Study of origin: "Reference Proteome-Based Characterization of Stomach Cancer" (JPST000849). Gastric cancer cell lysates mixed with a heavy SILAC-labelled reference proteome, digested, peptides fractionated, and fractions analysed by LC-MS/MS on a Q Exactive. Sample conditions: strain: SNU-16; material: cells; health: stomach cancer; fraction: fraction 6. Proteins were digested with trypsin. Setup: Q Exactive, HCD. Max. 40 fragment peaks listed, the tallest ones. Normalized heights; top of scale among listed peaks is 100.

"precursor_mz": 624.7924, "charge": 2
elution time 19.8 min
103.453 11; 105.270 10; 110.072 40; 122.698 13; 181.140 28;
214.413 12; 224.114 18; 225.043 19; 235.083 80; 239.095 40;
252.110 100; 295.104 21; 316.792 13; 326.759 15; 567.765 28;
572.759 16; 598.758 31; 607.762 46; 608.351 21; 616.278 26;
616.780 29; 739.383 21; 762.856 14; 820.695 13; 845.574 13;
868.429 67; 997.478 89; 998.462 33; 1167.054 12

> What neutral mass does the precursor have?
1247.570 Da, which is the difference m/z − 1.00728 multiplied by 2.

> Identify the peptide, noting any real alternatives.
NHEEEMNALR(+6)
Probability correct: 99%
Alternatives: -

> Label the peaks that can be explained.
y1 181.14, y6 739.38, y7 868.43, y8 997.48, y9 2+ 567.77, b2 252.11, b2-NH3 235.08, a2 224.11, precursor-NH3 2+ 616.28, imm(H) 110.07, precursor-NH3 2+ isotope 616.78

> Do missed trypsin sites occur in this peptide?
Missed cleavages: none.

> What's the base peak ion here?
At m/z 252.110: b2, corresponding to the first 2 residues (NH), charge 1+.

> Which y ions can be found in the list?
y1, y6, y7, y8 and y9.